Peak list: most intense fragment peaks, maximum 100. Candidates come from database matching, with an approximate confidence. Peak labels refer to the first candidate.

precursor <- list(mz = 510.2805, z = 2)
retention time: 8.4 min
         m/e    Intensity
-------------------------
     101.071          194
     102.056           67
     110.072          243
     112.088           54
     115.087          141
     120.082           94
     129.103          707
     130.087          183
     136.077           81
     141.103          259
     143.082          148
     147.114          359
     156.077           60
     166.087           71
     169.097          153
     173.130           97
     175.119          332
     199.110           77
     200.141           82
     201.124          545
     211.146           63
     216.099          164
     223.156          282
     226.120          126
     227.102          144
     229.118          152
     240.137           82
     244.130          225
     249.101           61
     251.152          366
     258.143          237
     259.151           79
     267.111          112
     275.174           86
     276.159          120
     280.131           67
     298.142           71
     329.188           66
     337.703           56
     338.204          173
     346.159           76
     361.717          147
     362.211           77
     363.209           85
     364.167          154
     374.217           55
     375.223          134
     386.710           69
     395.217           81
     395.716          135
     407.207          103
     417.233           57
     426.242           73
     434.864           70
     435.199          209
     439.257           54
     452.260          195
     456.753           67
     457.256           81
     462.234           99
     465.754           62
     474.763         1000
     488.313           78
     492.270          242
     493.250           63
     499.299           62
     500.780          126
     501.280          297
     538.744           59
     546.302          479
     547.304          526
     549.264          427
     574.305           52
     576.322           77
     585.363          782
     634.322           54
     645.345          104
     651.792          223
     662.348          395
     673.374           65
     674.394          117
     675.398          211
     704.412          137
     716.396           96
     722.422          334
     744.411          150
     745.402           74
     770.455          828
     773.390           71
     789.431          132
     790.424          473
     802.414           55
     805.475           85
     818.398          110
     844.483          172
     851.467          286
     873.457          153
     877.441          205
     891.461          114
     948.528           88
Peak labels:
mz,ion
102.06,E immonium
110.07,H immonium
129.10,y1-18
130.09,y1-17
141.10,a2
147.11,y1
169.10,b2
258.14,y2-18
276.16,y2
280.13,b3-18
298.14,b3
361.72,y6^2+
364.17,int PEH
375.22,y3
407.21,a4
417.23,y7-18^2+
426.24,y7^2+
435.20,b4
439.26,int PLVE
465.75,y8-18^2+
474.76,y8^2+
488.31,y4
501.28,prec-18^2+
574.31,int PEHPL
585.36,y5
645.35,b6
673.37,int PEHPLV
704.41,y6-18
722.42,y6
744.41,b7
851.47,y7
873.46,b8
948.53,y8
Shortlist:
1. APEHPLVEK - 0.99
PTMs: none; Molecular formula: C46H74N12O14; Intensity explained: 39%; Bonds covered: 8 of 8; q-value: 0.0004; Protein match: Leucine--tRNA ligase (leuS, A0A1M6FH36); Precursor neutral mass: 1018.546 Da; Peptide ends: one end was not made by the enzyme; Residues the ladder does not order: none

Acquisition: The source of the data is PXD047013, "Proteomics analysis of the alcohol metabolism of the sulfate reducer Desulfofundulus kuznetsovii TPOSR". The sample material stems from Desulfofundulus sp. TPOSR. Recorded for this sample: strain: TPOSR (DSM 110707); genome: GCF_011393055.1; material: cells; treatment: methanol (20 mM) as electron donor; time: mid-exponential phase. The proteins were cleaved with trypsin. Acquisition details: instrument Orbitrap Exploris 480, fragmentation HCD.